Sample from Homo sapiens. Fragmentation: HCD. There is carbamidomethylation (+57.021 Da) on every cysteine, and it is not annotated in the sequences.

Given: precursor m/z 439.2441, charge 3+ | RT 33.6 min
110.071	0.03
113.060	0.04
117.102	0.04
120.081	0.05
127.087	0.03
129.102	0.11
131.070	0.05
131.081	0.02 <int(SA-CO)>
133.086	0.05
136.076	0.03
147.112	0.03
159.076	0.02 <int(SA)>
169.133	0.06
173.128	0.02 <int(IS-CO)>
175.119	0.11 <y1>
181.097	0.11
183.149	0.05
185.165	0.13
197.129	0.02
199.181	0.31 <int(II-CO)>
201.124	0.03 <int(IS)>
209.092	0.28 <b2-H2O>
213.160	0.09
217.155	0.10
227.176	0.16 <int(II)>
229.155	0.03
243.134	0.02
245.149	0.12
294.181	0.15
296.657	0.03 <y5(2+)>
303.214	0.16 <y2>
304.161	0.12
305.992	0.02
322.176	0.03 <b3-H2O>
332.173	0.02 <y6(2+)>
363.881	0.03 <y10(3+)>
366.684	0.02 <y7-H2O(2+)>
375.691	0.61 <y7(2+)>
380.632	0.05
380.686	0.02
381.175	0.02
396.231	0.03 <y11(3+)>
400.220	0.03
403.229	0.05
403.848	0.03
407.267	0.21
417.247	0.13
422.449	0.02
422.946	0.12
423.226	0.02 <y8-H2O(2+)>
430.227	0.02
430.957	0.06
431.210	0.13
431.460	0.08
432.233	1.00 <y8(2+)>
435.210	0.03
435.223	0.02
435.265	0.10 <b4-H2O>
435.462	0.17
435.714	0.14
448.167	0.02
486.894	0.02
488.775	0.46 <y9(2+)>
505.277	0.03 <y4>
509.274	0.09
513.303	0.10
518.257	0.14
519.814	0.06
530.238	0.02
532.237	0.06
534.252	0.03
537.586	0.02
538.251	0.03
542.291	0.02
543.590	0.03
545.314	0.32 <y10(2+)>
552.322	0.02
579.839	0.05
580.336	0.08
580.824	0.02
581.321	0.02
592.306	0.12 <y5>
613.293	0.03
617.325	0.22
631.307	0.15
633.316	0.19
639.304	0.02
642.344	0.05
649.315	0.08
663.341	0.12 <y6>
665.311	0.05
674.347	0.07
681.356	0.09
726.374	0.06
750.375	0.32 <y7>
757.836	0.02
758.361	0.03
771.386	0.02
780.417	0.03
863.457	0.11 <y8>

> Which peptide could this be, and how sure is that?
EPIIISASSDKR (99%)